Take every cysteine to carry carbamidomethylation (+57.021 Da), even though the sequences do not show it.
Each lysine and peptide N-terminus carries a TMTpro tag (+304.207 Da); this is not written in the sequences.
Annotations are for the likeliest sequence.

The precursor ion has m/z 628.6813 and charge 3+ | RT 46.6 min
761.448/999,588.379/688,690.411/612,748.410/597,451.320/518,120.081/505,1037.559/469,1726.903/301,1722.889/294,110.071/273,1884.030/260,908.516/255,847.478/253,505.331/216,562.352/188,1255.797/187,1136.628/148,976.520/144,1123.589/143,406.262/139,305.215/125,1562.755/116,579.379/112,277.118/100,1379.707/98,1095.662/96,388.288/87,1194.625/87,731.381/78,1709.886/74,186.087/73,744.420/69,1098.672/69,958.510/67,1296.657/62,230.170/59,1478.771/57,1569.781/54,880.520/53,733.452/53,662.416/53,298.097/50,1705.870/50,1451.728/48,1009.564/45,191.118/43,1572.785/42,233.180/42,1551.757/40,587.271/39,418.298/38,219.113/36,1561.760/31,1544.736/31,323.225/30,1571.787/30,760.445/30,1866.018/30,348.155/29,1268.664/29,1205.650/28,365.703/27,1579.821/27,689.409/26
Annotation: y1 451.320; y2 588.379; y3 748.410; y4 847.478; y5 976.520; y6 1123.589; y7 1194.625; y9 1379.707; y10 1478.771; b1 406.262; b2 505.331; b3 562.352; b4 690.411; b5 761.448; b6 908.516; b7 1037.559; b8 1136.628; b9 1296.657; y3-NH3 731.381; y5-H2O 958.510; b5-NH3 744.420; a4 662.416; a5 733.452; a6 880.520; a7 1009.564; a9 1268.664; parent 1884.030; internal-GQ 186.087; internal-AF-CO 191.118; internal-AF 219.113; internal-FE 277.118; internal-CH 298.097; internal-AFE 348.155; H immonium 110.071; F immonium 120.081; whole tag 305.215
Interpretation: TVGQAFEVCHK (99%)
Precursor mass error: +0.0 ppm
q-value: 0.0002
Precursor neutral mass: 1883.022 Da

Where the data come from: Sample from Rattus norvegicus. The sample: material: hippocampus; time: aged (70 weeks old at start); tmt mix: ethanol gavage and water gavage rats; fraction: 6. For digestion, trypsin was used. Acquired on Q Exactive HF.